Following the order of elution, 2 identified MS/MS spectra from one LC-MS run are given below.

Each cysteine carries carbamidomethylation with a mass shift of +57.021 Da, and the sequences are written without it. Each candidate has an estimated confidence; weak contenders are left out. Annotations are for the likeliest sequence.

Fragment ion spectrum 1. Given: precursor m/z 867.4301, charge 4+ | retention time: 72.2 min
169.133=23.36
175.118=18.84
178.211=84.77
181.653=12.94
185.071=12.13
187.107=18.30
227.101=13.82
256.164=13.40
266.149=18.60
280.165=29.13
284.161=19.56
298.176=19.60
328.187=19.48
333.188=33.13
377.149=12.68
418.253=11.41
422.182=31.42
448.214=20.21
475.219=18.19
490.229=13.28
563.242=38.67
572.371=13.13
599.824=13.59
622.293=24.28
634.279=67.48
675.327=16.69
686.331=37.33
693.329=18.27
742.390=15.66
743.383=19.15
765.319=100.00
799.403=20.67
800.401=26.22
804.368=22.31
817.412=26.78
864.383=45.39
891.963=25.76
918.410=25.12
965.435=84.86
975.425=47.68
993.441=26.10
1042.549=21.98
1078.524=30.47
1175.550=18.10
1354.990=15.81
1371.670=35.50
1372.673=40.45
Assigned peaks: 175.12 (y1), 256.16 (b3), 333.19 (y3), 448.21 (y4), 563.24 (y5), 634.28 (y6), 765.32 (y7), 864.38 (y8), 965.44 (y9), 1078.52 (y10)
Call: AAIDAGDVVVADKTGVIEEVSADYITVMADDGTR
Confidence in the match: 90%
Mass error: +2.6 ppm
Share of listed intensity explained: 34%
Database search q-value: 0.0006
Source protein: DNA-directed RNA polymerase subunit beta (rpoB, P60281)
Precursor neutral mass: 3465.691 Da
Order taken from the database: A1-I3, D4-Y24, G32-T33

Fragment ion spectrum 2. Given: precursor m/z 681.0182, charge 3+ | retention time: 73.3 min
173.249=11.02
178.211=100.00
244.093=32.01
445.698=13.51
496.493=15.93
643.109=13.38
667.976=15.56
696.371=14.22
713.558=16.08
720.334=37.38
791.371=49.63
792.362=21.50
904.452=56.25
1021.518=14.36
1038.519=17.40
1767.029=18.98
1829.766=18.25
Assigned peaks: 696.37 (b6), 720.33 (y6), 791.37 (y7), 904.45 (y8), 1038.52 (b9)
Call: QTPQQIVDQVLAMDEGLR
Confidence in the match: 90%
Mass error: +0.9 ppm
Share of listed intensity explained: 38%
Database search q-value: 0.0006
Source protein: UvrABC system protein A (uvrA, A0QYW4)
Precursor neutral mass: 2040.033 Da
Order taken from the database: Q1-I6, V7-Q9, M13-R18

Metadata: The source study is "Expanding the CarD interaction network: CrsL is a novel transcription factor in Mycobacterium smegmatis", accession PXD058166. Material from Mycolicibacterium smegmatis was analysed. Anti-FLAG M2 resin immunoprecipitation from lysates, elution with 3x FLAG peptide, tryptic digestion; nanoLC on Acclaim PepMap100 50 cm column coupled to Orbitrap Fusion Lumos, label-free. Proteolysis was carried out with trypsin. How were the spectra acquired? On Orbitrap Fusion Lumos, using HCD.